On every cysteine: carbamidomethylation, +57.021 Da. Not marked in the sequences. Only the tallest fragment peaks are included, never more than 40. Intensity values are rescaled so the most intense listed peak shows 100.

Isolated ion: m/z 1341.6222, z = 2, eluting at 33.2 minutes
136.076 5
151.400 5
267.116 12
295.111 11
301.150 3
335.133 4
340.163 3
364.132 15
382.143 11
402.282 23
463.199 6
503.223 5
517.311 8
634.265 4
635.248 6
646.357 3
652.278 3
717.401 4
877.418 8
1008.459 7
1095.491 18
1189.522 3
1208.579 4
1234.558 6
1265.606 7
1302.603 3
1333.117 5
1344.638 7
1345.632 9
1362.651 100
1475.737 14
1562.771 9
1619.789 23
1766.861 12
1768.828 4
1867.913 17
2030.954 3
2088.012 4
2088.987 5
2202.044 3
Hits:
1. MYSVNGYTFGSLPGLSMCAEDRVK 99%
Modified residues: only the fixed ones
Elemental formula: C116H180N30O37S3
Theoretical neutral mass: 2681.2288 Da
Matched intensity: 92%
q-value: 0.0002
From protein: Ceruloplasmin (CP, P00450)
Taxon: Homo sapiens
Observed mass: 2681.230 Da
Ion assignments:
imm(Y)	136.076
a2	267.116
b2	295.111
int SVN	301.150
b3-H2O	364.132
b3	382.143
y3	402.282
b4-H2O	463.199
y4	517.311
b6-H2O	634.265
b6-NH3	635.248
y5	646.357
b6	652.278
y6	717.401
y7	877.418
y8	1008.459
y9	1095.491
b11-H2O	1189.522
y10	1208.579
y11	1265.606
b12-H2O	1302.603
precursor-NH3^2	1333.117
y12-H2O	1344.638
y12-NH3	1345.632
y12	1362.651
y13	1475.737
y14	1562.771
y15	1619.789
y16	1766.861
y17	1867.913
y18	2030.954
y19	2088.012
y20	2202.044

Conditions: Sample species: Homo sapiens. Sample details: material: serum; clinical group: HLA-conferred type 1 diabetes risk; time: time of delivery. Proteins were proteolysed with trypsin. Fragment spectra were generated by HCD and measured on Q Exactive HF.